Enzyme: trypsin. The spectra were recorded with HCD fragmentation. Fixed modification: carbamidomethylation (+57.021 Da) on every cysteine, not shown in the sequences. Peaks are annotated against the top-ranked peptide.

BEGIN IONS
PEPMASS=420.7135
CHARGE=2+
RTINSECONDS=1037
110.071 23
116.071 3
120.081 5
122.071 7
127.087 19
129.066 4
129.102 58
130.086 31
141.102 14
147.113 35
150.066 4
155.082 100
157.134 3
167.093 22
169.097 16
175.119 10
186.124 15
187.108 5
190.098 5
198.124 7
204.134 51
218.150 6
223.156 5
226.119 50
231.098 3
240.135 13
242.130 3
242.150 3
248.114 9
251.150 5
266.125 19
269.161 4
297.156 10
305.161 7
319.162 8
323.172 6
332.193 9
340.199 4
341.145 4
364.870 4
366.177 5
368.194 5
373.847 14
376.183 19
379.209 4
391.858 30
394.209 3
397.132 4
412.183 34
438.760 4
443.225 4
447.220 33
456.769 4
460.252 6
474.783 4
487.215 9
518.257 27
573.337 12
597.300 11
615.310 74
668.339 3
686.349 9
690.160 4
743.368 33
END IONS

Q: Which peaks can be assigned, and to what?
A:
147.113	y1
204.134	y2
319.162	y3
376.183	y4
447.220	y5
518.257	y6
615.310	y7
686.349	y8
743.368	y9
155.082	b2
226.119	b3
323.172	b4
394.209	b5
129.102	y1-H2O
130.086	y1-NH3
186.124	y2-H2O
187.108	y2-NH3
597.300	y7-H2O
668.339	y8-H2O
305.161	b4-H2O
127.087	a2
198.124	a3
129.066	internal-GA
141.102	internal-AP-CO
169.097	internal-AP
240.135	internal-APA
297.156	internal-GAPA
412.183	internal-PAAGD

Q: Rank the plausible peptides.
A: PGAPAAGDGK - 99%

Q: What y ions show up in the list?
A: y1, y2, y3, y4, y5, y6, y7, y8 and y9.